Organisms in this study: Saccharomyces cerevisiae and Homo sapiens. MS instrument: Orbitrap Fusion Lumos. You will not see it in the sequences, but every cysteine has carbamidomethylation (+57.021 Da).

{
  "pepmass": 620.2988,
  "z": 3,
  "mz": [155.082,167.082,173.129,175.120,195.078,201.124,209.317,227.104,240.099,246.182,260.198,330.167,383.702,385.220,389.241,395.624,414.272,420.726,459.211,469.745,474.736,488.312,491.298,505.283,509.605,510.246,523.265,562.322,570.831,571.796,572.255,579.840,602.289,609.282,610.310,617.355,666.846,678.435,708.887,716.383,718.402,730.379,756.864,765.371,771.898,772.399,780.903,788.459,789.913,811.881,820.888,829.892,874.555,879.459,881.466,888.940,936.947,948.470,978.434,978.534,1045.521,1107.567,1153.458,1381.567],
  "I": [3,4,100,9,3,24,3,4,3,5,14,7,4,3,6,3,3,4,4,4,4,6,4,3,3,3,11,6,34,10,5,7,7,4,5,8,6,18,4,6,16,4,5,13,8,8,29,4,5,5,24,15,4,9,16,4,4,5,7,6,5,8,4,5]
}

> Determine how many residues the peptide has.
The peptide is 15 residues long.

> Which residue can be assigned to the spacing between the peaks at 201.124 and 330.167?
It works out to 129.043, which fits glutamate (E) (residue mass 129.043).

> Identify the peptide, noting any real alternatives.
SLEVRS[+79.9663]PEYTEVELK
Certainty: 99%

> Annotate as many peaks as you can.
173.129: a2, 201.124: b2, 227.104: internal-PE, 260.198: y2, 330.167: b3, 385.220: internal-EVR, 389.241: y3, 459.211: internal-TEVE, 488.312: y4, 617.355: y5, 666.846: y11-H3PO4++, 716.383: y12-H3PO4++, 718.402: y6, 756.864: y12-NH3++, 765.371: y12++, 780.903: y13-H3PO4++, 820.888: y13-H2O++, 829.892: y13++, 881.466: y7, 978.434: b8, 1107.567: y9

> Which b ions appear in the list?
b2, b3 and b8.

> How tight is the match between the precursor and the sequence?
With a calculated m/z of 620.2993, the error comes to -0.8 ppm.

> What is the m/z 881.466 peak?
m/z 881.466 = y7; the last 7 residues (YTEVELK), charge 1+.